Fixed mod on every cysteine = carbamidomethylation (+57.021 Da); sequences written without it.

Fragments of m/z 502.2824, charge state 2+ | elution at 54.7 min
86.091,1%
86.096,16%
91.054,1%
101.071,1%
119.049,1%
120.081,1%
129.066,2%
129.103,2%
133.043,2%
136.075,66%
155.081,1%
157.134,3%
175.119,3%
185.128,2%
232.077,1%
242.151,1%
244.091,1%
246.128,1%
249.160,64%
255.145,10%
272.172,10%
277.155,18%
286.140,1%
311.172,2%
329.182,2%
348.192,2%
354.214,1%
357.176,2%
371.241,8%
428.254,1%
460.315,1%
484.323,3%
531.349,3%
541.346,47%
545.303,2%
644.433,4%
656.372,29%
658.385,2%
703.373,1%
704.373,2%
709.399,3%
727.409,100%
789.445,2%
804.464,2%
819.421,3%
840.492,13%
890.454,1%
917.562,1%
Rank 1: YLADGIVPR (confident, 99%)
Mods: none | Mass error: +0.4 ppm | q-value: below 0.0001 | Species: Toxoplasma gondii | Residues whose order the peaks leave open: none
Fragment matches: 86.096 -> immonium L/I, 136.075 -> immonium Y, 157.134 -> int LA-CO, 175.119 -> y1, 185.128 -> int LA, 244.091 -> int ADG, 249.160 -> a2, 255.145 -> y2-NH3, 272.172 -> y2, 277.155 -> b2, 286.140 -> int DGI, 348.192 -> b3, 354.214 -> y3-NH3, 357.176 -> int LADG, 371.241 -> y3, 484.323 -> y4, 541.346 -> y5, 656.372 -> y6, 709.399 -> y7-H2O, 727.409 -> y7, 840.492 -> y8
Probable co-eluting peptide: GAACIALSLK/2 at m/z 502.28, with 129.066 -> b2, 460.315 -> y4, 531.349 -> y5, 644.433 -> y6, 804.464 -> y7

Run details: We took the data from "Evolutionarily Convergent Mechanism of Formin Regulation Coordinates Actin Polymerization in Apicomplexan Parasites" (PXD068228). Sample: Toxoplasma gondii ME49. Proteins were digested with trypsin. The data come from Orbitrap Eclipse.